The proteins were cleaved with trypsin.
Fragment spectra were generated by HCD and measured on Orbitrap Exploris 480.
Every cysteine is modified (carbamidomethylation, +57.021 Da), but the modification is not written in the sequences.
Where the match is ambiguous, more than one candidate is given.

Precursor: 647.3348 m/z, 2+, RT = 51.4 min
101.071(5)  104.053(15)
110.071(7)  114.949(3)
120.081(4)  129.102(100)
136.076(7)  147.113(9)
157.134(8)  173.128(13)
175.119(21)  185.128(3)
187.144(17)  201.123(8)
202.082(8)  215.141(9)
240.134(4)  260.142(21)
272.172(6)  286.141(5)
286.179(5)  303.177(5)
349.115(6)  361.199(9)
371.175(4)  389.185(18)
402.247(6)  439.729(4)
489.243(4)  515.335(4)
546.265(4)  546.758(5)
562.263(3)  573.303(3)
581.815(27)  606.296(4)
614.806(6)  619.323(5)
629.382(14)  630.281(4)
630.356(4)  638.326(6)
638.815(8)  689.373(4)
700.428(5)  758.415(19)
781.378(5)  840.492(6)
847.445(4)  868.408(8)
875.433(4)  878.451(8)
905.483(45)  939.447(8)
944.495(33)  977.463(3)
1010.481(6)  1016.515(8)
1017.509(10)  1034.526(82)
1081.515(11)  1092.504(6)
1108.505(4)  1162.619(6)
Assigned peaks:
175.12 y1
303.18 y2
402.25 y3
515.34 y4
758.42 y6
905.48 y7
1034.53 y8
1162.62 y9
581.82 y9++
260.14 b2
389.19 b3
1016.52 y8-H2O
1017.51 y8-NH3
573.30 y9-NH3++
371.18 b3-H2O
638.33 p-H2O++
638.82 p-NH3++
101.07 imm(Q)
104.05 imm(M)
120.08 imm(F)
Likeliest peptide: MKEFENLVQR, 0.99
Formula: C56H92N16O17S | Precursor error: +0.3 ppm | Bonds covered: 8 of 9 | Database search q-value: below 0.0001 | Measured neutral mass: 1292.655 Da | Residues whose order the peaks leave open: E5-N6
Likely interfering peptide: TLAAASSLGM(+15.99)TEK [z=2] - y1 147.11, b3 286.18, y7 781.38, y8 868.41, y9 939.45, y10 1010.48, y11 1081.52